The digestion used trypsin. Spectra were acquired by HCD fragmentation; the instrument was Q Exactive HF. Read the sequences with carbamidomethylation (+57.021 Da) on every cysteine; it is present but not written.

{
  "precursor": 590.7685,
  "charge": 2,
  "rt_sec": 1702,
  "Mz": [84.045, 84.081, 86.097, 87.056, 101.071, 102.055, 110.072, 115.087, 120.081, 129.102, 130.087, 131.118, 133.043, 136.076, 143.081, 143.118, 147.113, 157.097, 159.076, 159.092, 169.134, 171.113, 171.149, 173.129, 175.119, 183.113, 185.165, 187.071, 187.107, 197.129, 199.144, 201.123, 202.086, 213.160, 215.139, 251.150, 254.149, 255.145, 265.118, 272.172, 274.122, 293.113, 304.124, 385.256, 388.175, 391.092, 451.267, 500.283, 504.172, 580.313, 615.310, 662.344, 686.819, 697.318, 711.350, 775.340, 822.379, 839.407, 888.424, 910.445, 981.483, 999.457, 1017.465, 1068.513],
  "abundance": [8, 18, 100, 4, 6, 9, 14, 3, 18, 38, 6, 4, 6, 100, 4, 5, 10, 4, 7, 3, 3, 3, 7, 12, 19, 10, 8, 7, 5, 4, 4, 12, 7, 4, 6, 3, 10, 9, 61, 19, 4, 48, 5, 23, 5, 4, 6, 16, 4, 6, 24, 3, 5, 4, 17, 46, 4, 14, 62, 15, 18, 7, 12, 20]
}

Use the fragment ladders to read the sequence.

Precursor at m/z 590.7685 and 2+, hence neutral mass 1179.522 Da.

Beginning at water plus a proton (19.018), read the y ions from the C-terminus:
y1 175.119: +156.101 = R
y2 272.172: +97.053 = P
y3 385.256: +113.084 = L/I
y4 500.283: +115.027 = D
y5 615.310: +115.027 = D
y6 775.340: +160.030 = C(+57.02)
y7 888.424: +113.084 = L/I
y8 1017.465: +129.041 = E
Taking the last y ion from MH+ leaves 163.06 = Y

The peptide in the match is YELCDDLPR, at 1179.523 Da by calculation. The ladders do not distinguish L from I.

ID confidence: confident
Ion assignments: 84.045 (E-H2O immonium), 86.097 (L/I immonium), 102.055 (E immonium), 133.043 (C(cam) immonium), 136.076 (Y immonium), 175.119 (y1), 255.145 (y2-NH3), 265.118 (a2), 272.172 (y2), 274.122 (int. LC), 293.113 (b2), 385.256 (y3), 388.175 (y6^2), 391.092 (int. CDD), 500.283 (y4), 504.172 (int. LCDD), 615.310 (y5), 775.340 (y6), 888.424 (y7), 999.457 (y8-H2O), 1017.465 (y8)